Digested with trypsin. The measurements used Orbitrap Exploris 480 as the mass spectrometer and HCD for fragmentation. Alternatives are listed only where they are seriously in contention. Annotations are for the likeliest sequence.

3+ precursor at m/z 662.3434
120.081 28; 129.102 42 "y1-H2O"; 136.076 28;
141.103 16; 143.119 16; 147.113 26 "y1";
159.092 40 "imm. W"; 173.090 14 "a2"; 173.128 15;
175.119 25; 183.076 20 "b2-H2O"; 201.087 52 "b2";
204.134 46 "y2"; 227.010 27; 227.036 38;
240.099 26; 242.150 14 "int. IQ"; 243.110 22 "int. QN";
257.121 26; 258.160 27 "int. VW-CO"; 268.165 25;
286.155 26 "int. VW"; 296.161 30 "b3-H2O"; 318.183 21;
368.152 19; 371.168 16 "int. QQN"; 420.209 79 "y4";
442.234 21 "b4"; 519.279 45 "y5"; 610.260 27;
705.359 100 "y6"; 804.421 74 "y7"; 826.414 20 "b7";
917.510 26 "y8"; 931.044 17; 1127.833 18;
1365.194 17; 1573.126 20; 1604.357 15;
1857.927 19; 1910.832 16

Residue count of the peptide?
The peptide has 17 residues.

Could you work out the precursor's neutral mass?
Neutral mass = 3 × (m/z − 1.00728) = 1984.008 Da.

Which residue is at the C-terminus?
Lysine (K).

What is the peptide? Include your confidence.
#1 EAIQQQQNQLVWVSEGK, high

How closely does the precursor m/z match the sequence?
That is an error of +3.5 ppm, since the calculated m/z is 662.3411.

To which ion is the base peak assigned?
The m/z 705.359 peak is y6, meaning the last 6 residues (WVSEGK), charge 1+.

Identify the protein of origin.
Tight junction protein 1 (TJP1, Q07157), residues 788 to 804.